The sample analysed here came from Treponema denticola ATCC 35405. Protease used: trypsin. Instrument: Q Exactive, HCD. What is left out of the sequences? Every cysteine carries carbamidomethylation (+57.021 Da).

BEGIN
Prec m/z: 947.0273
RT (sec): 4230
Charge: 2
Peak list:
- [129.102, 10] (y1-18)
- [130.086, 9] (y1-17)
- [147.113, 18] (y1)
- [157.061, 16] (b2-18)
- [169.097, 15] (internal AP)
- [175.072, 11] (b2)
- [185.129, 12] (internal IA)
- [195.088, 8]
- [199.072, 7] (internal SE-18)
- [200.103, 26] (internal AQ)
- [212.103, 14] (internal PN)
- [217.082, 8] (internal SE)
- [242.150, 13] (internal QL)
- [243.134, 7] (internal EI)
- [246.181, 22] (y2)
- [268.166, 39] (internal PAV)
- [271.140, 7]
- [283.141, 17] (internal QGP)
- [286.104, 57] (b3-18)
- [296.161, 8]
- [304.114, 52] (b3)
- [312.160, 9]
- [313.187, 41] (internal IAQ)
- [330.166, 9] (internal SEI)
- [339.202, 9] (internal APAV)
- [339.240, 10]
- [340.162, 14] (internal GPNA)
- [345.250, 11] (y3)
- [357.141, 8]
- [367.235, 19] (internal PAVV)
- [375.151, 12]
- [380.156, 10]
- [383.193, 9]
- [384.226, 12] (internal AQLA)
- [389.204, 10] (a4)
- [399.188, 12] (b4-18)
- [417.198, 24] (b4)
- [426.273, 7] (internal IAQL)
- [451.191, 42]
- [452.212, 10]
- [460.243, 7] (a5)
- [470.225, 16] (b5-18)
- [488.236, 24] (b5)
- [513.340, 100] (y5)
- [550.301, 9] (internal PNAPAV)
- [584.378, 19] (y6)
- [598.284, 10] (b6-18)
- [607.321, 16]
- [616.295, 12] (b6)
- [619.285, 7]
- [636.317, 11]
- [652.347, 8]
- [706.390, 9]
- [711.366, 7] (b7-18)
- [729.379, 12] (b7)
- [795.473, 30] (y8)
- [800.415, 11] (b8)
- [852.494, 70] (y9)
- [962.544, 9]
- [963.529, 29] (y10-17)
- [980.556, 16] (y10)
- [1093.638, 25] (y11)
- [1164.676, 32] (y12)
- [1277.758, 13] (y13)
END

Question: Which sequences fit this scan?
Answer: SSEIAQLAIQGPNAPAVVK
ID confidence: 0.99

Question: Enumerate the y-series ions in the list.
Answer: y1, y2, y3, y5, y6, y8, y9, y10, y11, y12 and y13.

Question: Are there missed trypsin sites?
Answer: None were missed.

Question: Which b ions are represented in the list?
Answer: b2, b3, b4, b5, b6, b7 and b8.